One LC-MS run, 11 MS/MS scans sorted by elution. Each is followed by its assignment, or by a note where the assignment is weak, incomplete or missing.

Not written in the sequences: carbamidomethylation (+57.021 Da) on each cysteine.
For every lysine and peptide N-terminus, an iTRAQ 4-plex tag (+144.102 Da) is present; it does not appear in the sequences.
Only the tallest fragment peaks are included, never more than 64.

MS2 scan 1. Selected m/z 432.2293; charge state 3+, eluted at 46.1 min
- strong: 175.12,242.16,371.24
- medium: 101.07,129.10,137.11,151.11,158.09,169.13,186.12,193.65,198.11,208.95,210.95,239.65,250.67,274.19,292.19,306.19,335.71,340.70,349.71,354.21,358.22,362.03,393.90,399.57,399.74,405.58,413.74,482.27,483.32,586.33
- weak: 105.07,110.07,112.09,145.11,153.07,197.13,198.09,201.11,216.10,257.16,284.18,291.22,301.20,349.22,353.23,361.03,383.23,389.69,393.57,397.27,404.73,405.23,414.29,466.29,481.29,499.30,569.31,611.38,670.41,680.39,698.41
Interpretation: RIS[Phospho]QSQPVR, firm, 99%
Fragment assignments: 175.12 y(1), 274.19 y(2), 371.24 y(3), 186.12 y(3)(2+), 499.30 y(4), 586.33 y(5), 151.11 b(1)(2+), 414.29 b(2), 158.09 y(1)-NH3, 257.16 y(2)-NH3, 353.23 y(3)-H2O, 354.21 y(3)-NH3, 481.29 y(4)-H2O, 482.27 y(4)-NH3, 569.31 y(5)-NH3, 397.27 b(2)-NH3, 483.32 b(3)-H3PO4, 242.16 b(3)-H3PO4(2+), 611.38 b(4)-H3PO4, 306.19 b(4)-H3PO4(2+), 698.41 b(5)-H3PO4, 349.71 b(5)-H3PO4(2+), 389.69 b(5)-H2O(2+), 413.74 b(6)-H3PO4(2+), 399.57 prec-H3PO4(3+), 169.13 int PV-CO, 197.13 int PV, 198.09 int QS-H2O, 216.10 int QS, 101.07 immonium Q, 112.09 immonium R-NH3, 145.11 cleaved tag

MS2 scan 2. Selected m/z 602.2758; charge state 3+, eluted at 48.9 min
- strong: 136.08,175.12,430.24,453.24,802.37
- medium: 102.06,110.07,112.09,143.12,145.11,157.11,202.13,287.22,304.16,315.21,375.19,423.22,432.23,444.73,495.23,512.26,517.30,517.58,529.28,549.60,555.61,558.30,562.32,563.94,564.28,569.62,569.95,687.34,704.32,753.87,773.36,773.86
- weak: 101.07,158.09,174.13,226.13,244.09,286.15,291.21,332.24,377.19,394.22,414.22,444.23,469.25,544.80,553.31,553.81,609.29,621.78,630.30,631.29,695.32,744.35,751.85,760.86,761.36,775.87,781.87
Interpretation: GLDQEDYGRS[Phospho]RER, firm, 99%
Fragment assignments: 175.12 y(1), 304.16 y(2), 202.13 b(1), 315.21 b(2), 430.24 b(3), 558.30 b(4), 687.34 b(5), 802.37 b(6), 157.11 y(1)-H2O, 158.09 y(1)-NH3, 286.15 y(2)-H2O, 529.28 y(4)-H3PO4, 453.24 y(7)-H3PO4(2+), 174.13 a(1), 287.22 a(2), 569.62 prec-H3PO4(3+), 244.09 int DQ, 377.19 int YGR, 101.07 immonium Q, 102.06 immonium E, 112.09 immonium R-NH3, 136.08 immonium Y, 145.11 cleaved tag, 569.95 prec-H3PO4(3+) iso1

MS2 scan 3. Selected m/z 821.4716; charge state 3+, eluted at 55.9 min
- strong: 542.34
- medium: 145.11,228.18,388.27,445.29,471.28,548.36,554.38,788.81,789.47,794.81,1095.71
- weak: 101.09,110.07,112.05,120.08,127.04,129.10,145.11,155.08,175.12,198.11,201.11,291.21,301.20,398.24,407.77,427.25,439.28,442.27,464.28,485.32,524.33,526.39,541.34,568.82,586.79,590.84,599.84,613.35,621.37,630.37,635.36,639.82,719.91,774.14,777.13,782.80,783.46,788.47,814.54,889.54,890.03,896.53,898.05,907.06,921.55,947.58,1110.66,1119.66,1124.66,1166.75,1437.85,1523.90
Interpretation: RTS[Phospho]PSKPSSAPALKPGPK, good, 90%
Fragment assignments: 291.21 y(1), 388.27 y(2), 445.29 y(3), 542.34 y(4), 814.54 y(5), 407.77 y(5)(2+), 1095.71 y(8), 548.36 y(8)(2+), 1166.75 y(9), 947.58 y(15)(2+), 524.33 y(4)-H2O, 471.28 b(3)-H3PO4, 464.28 b(6)-H3PO4(2+), 599.84 b(9)-H3PO4(2+), 639.82 b(9)-H2O(2+), 635.36 b(10)-H3PO4(2+), 788.81 prec-H3PO4(3+), 155.08 int PG, 554.38 int PALK, 145.11 cleaved tag

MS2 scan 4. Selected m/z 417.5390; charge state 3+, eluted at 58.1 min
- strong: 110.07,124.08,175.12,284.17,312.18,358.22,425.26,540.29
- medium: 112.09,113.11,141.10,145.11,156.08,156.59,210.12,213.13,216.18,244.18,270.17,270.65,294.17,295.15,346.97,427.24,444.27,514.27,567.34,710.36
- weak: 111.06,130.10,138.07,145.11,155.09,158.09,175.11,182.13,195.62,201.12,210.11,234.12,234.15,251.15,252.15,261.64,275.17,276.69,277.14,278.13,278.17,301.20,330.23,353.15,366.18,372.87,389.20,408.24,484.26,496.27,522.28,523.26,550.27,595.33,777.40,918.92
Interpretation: VGGS[Phospho]SVDLHR, fair, 65%; else VGGSS[Phospho]VDLHR, speculative, 35%
Fragment assignments for the leading candidate: 175.12 y(1), 312.18 y(2), 156.59 y(2)(2+), 425.26 y(3), 213.13 y(3)(2+), 540.29 y(4), 270.65 y(4)(2+), 244.18 b(1), 301.20 b(2), 358.22 b(3), 158.09 y(1)-NH3, 294.17 y(2)-H2O, 295.15 y(2)-NH3, 408.24 y(3)-NH3, 522.28 y(4)-H2O, 523.26 y(4)-NH3, 261.64 y(4)-H2O(2+), 427.24 b(4)-H3PO4, 514.27 b(5)-H3PO4, 216.18 a(1), 330.23 a(3), 251.15 int LH, 366.18 int DLH, 110.07 immonium H, 112.09 immonium R-NH3, 145.11 cleaved tag

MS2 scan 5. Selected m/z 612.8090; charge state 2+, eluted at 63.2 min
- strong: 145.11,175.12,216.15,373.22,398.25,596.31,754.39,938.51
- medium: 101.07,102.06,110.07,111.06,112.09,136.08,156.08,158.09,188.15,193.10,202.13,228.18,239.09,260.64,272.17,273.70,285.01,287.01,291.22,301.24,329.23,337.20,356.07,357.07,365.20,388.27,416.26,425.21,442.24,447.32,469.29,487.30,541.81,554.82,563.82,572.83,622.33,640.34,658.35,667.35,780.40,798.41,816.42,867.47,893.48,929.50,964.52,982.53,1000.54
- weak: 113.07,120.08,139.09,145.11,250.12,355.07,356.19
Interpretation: AISAPTS[Phospho]PTR, fair, 80%; else AIS[Phospho]APTSPTR, speculative, 15%
Fragment assignments for the leading candidate: 175.12 y(1), 373.22 y(3), 216.15 b(1), 329.23 b(2), 416.26 b(3), 487.30 b(4), 158.09 y(1)-NH3, 356.19 y(3)-NH3, 442.24 y(4)-H3PO4, 640.34 y(6)-H3PO4, 798.41 y(8)-H3PO4, 398.25 b(3)-H2O, 469.29 b(4)-H2O, 188.15 a(1), 301.24 a(2), 388.27 a(3), 563.82 prec-H3PO4(2+), 112.09 immonium R-NH3, 145.11 cleaved tag

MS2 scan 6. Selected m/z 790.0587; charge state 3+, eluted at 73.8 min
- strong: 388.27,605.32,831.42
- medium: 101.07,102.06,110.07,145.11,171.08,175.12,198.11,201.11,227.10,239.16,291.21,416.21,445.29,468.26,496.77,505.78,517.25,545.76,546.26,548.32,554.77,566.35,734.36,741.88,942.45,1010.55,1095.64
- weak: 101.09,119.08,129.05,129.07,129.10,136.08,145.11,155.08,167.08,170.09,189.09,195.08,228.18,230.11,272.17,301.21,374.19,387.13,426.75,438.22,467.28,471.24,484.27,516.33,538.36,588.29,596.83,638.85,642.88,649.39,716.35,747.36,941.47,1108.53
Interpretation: RPS[Phospho]VTQGTGLSTQPECGPK, firm, 98%
Fragment assignments: 291.21 y(1), 388.27 y(2), 445.29 y(3), 605.32 y(4), 734.36 y(5), 831.42 y(6), 416.21 y(6)(2+), 301.21 b(1), 1108.53 b(9), 554.77 b(9)(2+), 588.29 y(4)-NH3, 716.35 y(5)-H2O, 941.47 y(7)-H2O, 942.45 y(7)-NH3, 471.24 y(7)-H2O(2+), 467.28 b(3)-H3PO4, 566.35 b(4)-H3PO4, 747.36 b(5)-H2O, 374.19 b(5)-H2O(2+), 438.22 b(6)-H2O(2+), 426.75 b(7)-H3PO4(2+), 517.25 b(8)-H2O(2+), 1010.55 b(9)-H3PO4, 505.78 b(9)-H3PO4(2+), 545.76 b(9)-H2O(2+), 155.08 int GP, 171.08 int ST-H2O, 189.09 int ST, 227.10 int PE, 230.11 int TQ, 387.13 int PEC, 101.07 immonium Q, 102.06 immonium E, 145.11 cleaved tag, 546.26 b(9)-H2O(2+) iso1

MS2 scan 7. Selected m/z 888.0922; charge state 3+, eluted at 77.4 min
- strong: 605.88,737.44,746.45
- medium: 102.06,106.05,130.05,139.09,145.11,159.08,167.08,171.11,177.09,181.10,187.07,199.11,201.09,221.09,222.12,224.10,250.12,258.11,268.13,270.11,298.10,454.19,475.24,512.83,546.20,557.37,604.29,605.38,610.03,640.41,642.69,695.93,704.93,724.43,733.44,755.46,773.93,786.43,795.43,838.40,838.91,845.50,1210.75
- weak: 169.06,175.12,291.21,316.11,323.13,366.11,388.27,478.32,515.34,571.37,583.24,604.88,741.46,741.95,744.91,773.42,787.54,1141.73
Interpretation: ITRKPASVS[Phospho]PTTPTS[Phospho]PTEGEAS, tentative, 55%; else ITRKPASVS[Phospho]PTT[Phospho]PTSPTEGEAS, speculative, 15%; else ITRKPASVS[Phospho]PTTPTSPT[Phospho]EGEAS, speculative, 10%; else ITRKPASVS[Phospho]PTTPT[Phospho]SPTEGEAS, speculative, 5%
Fragment assignments for the leading candidate: 106.05 y(1), 177.09 y(2), 515.34 b(3), 787.54 b(4), 478.32 b(6)(2+), 1141.73 b(8), 571.37 b(8)(2+), 159.08 y(2)-H2O, 512.83 b(7)-H2O(2+), 1210.75 b(9)-H3PO4, 605.88 b(9)-H3PO4(2+), 704.93 b(11)-H3PO4(2+), 744.91 b(11)-H2O(2+), 755.46 b(12)-H3PO4(2+), 795.43 b(12)-H2O(2+), 258.11 int GEA, 298.10 int EGE-H2O, 316.11 int EGE, 366.11 int S[Phospho]PT, 102.06 immonium E, 145.11 cleaved tag

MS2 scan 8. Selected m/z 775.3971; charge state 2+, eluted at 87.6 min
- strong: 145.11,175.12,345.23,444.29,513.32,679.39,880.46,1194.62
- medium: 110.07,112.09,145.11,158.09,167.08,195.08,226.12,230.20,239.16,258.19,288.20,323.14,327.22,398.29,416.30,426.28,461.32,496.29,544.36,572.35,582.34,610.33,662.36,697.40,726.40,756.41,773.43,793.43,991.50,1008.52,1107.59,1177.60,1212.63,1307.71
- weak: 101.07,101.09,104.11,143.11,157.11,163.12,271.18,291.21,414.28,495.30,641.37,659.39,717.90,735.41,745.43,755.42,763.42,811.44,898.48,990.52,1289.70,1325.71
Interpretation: LSVQSNPS[Phospho]PQLR, firm, 99%
Fragment assignments: 175.12 y(1), 288.20 y(2), 513.32 y(4), 258.19 b(1), 345.23 b(2), 444.29 b(3), 572.35 b(4), 659.39 b(5), 773.43 b(6), 157.11 y(1)-H2O, 158.09 y(1)-NH3, 271.18 y(2)-NH3, 495.30 y(4)-H2O, 496.29 y(4)-NH3, 582.34 y(5)-H3PO4, 679.39 y(6)-H3PO4, 793.43 y(7)-H3PO4, 880.46 y(8)-H3PO4, 1008.52 y(9)-H3PO4, 1107.59 y(10)-H3PO4, 1194.62 y(11)-H3PO4, 327.22 b(2)-H2O, 426.28 b(3)-H2O, 641.37 b(5)-H2O, 755.42 b(6)-H2O, 756.41 b(6)-NH3, 230.20 a(1), 416.30 a(3), 544.36 a(4), 745.43 a(6), 726.40 prec-H3PO4(2+), 226.12 int PQ, 101.07 immonium Q, 112.09 immonium R-NH3, 145.11 cleaved tag

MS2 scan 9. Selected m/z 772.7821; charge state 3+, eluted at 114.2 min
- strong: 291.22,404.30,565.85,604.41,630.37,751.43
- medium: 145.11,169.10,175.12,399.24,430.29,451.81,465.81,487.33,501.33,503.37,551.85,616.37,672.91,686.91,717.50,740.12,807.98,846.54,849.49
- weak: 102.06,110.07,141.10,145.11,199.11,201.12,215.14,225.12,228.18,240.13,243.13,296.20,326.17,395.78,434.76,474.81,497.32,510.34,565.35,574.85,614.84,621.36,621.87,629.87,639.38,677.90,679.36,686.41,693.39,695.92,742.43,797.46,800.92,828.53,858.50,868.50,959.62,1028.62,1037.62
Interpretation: KTKS[Phospho]AAEELELTVLK, good, 95%
Fragment assignments: 291.22 y(1), 404.30 y(2), 503.37 y(3), 604.41 y(4), 717.50 y(5), 846.54 y(6), 959.62 y(7), 395.78 b(3)(2+), 614.84 b(7)(2+), 679.36 b(8)(2+), 828.53 y(6)-H2O, 501.33 b(2)-NH3, 430.29 b(4)-H3PO4(2+), 465.81 b(5)-H3PO4(2+), 565.85 b(7)-H3PO4(2+), 630.37 b(8)-H3PO4(2+), 686.91 b(9)-H3PO4(2+), 751.43 b(10)-H3PO4(2+), 807.98 b(11)-H3PO4(2+), 858.50 b(12)-H3PO4(2+), 740.12 prec-H3PO4(3+), 201.12 int TV, 215.14 int LT, 225.12 int EL-H2O, 243.13 int EL, 102.06 immonium E, 145.11 cleaved tag

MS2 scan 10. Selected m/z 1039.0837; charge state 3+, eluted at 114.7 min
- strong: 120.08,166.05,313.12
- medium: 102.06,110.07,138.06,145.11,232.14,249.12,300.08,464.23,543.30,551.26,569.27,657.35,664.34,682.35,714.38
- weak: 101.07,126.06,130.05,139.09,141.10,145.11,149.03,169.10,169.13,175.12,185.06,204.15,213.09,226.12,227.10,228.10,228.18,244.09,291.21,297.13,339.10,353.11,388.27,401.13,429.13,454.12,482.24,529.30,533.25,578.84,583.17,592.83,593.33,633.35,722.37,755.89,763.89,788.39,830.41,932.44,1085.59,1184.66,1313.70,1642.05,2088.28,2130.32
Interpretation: SYSSLMKVENM[Oxidation]SSNQDGNDS[Phospho]DEFM[Oxidation], tentative, 55%; else SYSSLMKVENM[Oxidation]SS[Phospho]NQDGNDSDEFM[Oxidation], speculative, 20%; else SYSSLMKVENM[Oxidation]S[Phospho]SNQDGNDSDEFM[Oxidation], speculative, 15%
Fragment assignments for the leading candidate: 166.05 y(1), 313.12 y(2), 232.14 b(1), 482.24 b(3), 569.27 b(4), 682.35 b(5), 1085.59 b(7), 543.30 b(7)(2+), 1184.66 b(8), 592.83 b(8)(2+), 1313.70 b(9), 657.35 b(9)(2+), 714.38 b(10)(2+), 249.12 y(2)-CH4SO, 464.23 b(3)-H2O, 551.26 b(4)-H2O, 664.34 b(5)-H2O, 204.15 a(1), 244.09 int EN, 101.07 immonium Q, 102.06 immonium E, 120.08 immonium F, 145.11 cleaved tag, 593.33 b(8)(2+) iso1

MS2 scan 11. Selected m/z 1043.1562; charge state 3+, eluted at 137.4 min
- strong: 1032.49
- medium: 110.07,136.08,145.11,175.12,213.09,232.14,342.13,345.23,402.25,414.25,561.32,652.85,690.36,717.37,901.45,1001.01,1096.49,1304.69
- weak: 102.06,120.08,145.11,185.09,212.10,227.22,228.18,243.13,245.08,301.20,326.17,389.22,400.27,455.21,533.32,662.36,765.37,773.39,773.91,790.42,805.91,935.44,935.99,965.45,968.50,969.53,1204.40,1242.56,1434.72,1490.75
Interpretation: SLS[Phospho]FEM[Oxidation]QPDELLEKPM[Oxidation]SPMQYAR, good, 85%; else SLS[Phospho]FEM[Oxidation]QPDELLEKPMSPM[Oxidation]QYAR, speculative, 5%
Fragment assignments for the leading candidate: 175.12 y(1), 765.37 y(6), 1096.49 y(9), 805.91 y(12)(2+), 232.14 b(1), 345.23 b(2), 935.44 y(8)-CH4SO, 1032.49 y(9)-CH4SO, 1304.69 y(10)-CH4SO, 773.91 y(12)-CH4SO(2+), 414.25 b(3)-H3PO4, 561.32 b(4)-H3PO4, 690.36 b(5)-H3PO4, 965.45 b(7)-H3PO4, 342.13 int PDE, 455.21 int PDEL, 102.06 immonium E, 120.08 immonium F, 136.08 immonium Y, 145.11 cleaved tag

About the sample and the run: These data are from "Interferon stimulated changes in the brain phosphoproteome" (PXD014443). Sample from Mus musculus. The study asks how type I interferon (IFN-α) changes protein phosphorylation in the brain. Primary mouse microglia and astrocytes were treated with IFN-α for 0, 5, 15 and 30 min, and cerebella of transgenic GIFN39 mice with brain-targeted IFN-α production were compared with wild-type mice. Conditions were multiplexed with isobaric labels, and peptides were split into phospho-enriched and non-phosphorylated populations with HILIC fractionation. Conditions of this sample: material: primary astrocytes; extract: singly phosphorylated peptides; fraction: 2. Peptides were produced with trypsin as the protease. Mass spectrometer: Q Exactive.